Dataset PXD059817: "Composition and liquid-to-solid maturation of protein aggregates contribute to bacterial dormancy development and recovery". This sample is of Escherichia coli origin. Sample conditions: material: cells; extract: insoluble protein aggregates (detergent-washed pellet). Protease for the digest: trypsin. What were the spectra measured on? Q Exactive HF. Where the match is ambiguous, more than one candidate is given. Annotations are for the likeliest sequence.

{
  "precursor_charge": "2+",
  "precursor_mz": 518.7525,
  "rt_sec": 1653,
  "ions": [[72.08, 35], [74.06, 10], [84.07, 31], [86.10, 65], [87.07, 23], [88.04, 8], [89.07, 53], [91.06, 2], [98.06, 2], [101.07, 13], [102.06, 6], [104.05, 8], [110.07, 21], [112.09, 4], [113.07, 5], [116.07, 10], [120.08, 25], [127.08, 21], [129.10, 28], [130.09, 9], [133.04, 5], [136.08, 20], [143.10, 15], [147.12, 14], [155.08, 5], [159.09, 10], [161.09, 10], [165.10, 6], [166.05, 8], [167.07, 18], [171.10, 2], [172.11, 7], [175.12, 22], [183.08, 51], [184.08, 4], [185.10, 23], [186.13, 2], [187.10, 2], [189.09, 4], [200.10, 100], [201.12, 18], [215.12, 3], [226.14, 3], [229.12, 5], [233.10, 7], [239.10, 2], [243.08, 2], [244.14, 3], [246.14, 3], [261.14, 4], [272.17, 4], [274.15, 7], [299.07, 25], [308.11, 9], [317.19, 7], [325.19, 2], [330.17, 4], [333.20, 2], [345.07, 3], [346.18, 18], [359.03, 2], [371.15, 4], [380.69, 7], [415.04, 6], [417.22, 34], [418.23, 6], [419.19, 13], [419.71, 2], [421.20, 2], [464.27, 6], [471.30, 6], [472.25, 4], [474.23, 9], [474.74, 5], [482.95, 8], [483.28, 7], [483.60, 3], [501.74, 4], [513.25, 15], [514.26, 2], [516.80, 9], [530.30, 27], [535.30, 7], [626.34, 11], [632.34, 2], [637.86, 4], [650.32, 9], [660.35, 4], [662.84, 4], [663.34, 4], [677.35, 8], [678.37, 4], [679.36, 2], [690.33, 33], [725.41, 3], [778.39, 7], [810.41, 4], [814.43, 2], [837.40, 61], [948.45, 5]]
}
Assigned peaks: {"200.10": "b2", "86.10": "L/I immonium", "837.40": "y7", "417.22": "y4", "690.33": "y6", "530.30": "y5", "120.08": "F immonium", "175.12": "y1", "346.18": "y3", "172.11": "a2"}
Likeliest peptide: AQFC[+57.0215]LAGNR 99%
Modifications: carbamidomethylation on C4 | Matched intensity: 33% | Bonds covered: 6 of 8 | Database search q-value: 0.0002 | Observed mass: 1035.490 Da | Order taken from the database: A1-Q2, G7-N8